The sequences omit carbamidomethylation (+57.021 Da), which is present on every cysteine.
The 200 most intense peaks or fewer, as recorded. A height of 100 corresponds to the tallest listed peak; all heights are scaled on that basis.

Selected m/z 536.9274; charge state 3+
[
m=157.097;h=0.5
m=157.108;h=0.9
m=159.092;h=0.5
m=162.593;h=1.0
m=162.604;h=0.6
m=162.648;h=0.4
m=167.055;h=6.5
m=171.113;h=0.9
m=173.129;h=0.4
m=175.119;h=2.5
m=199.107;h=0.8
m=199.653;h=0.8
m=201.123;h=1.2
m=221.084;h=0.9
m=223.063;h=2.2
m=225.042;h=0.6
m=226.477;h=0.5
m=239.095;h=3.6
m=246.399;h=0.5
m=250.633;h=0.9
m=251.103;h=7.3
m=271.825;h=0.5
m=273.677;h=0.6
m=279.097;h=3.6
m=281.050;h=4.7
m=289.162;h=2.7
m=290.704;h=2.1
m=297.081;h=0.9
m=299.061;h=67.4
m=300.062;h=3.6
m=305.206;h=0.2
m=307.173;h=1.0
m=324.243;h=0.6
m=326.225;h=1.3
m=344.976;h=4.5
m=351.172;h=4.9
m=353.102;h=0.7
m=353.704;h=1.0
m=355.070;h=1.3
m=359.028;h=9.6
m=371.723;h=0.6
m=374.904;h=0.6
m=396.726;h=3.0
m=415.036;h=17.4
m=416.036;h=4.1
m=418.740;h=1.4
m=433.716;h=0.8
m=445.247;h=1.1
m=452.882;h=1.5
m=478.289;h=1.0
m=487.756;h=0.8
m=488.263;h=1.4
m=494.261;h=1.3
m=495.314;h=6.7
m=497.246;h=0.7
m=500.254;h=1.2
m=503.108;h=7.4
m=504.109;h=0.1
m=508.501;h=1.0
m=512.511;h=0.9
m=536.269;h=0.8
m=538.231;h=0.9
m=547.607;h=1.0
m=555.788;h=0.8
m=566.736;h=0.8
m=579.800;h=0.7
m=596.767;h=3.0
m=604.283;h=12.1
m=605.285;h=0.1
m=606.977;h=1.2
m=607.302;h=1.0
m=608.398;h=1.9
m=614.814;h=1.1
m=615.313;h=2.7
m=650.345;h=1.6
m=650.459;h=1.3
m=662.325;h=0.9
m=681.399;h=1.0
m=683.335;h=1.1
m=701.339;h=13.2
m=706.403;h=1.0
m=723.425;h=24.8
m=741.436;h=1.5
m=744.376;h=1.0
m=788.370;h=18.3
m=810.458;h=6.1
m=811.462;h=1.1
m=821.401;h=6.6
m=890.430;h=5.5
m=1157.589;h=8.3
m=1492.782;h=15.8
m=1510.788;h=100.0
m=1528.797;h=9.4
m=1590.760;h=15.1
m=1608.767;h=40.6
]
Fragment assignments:
b2²⁺ 157.108
y1 175.119
y6²⁺ 351.172
b4-H3PO4 495.314
y5 604.283
y5 13C 605.285
b5-H3PO4 608.398
y6 701.339
b6-H3PO4 723.425
y7 788.370
b7-H3PO4 810.458
b7-H3PO4 13C 811.462
b6 821.401
b7-H2O 890.430
precursor 1608.767
Candidate sequences:
* RRLS[Phospho]LDSPPNMSR (prob. 0.99)
PTMs: phosphorylation on S4; Bonds covered: 5 of 12; Protein: GTPase IMAP family member 4 (LOC113067663, A0A6P6MGI3); Position in protein: 10-22; Measured neutral mass: 1607.760 Da

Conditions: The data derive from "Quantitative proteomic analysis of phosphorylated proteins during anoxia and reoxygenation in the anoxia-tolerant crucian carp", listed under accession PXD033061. Species sampled: Carassius carassius. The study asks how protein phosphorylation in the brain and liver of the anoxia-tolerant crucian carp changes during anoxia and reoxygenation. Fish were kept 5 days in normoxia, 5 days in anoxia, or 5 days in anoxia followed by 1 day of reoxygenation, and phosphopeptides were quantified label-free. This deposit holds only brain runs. Recorded for this sample: material: brain; extract: phosphopeptides (TiO2 enrichment). The proteins underwent trypsin digestion. The experiment used Q Exactive as its mass spectrometer.